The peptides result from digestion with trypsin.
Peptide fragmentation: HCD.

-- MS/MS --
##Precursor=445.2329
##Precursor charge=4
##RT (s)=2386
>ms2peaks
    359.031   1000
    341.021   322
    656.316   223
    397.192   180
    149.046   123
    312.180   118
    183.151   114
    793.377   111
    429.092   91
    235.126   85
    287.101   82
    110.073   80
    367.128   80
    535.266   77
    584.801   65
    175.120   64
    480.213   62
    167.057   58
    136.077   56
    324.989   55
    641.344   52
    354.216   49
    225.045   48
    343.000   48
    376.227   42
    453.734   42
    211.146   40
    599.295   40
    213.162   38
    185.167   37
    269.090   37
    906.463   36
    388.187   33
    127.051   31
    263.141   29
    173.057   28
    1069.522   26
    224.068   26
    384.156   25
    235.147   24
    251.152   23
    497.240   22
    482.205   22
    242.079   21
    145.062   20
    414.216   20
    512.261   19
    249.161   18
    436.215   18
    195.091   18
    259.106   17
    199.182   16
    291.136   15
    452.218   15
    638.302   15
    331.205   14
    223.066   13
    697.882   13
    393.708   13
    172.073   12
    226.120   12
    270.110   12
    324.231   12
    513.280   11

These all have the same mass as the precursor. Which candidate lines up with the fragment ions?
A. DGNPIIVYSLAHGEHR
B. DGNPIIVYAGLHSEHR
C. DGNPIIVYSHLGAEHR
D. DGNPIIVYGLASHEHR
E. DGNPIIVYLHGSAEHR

Choice E (DGNPIIVYLHGSAEHR). Looking at matched b and y ions, we get 13 for A, 13 for B, 14 for C, 13 for D and 18 for E.

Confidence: 99%
Annotated peaks:
175.120  y1
312.180  y2
512.261  y4
599.295  y5
656.316  y6
793.377  y7
397.192  y7^2
906.463  y8
453.734  y8^2
1069.522  y9
535.266  y9^2
584.801  y10^2
641.344  y11^2
697.882  y12^2
173.057  b2
287.101  b3
384.156  b4
497.240  b5
638.302  y6-H2O
388.187  y7-H2O^2
269.090  b3-H2O
367.128  b4-NH3
480.213  b5-NH3
145.062  a2
259.106  a3
324.231  internal-PII
376.227  internal-IVY
414.216  internal-YLH
110.073  imm(H)
136.077  imm(Y)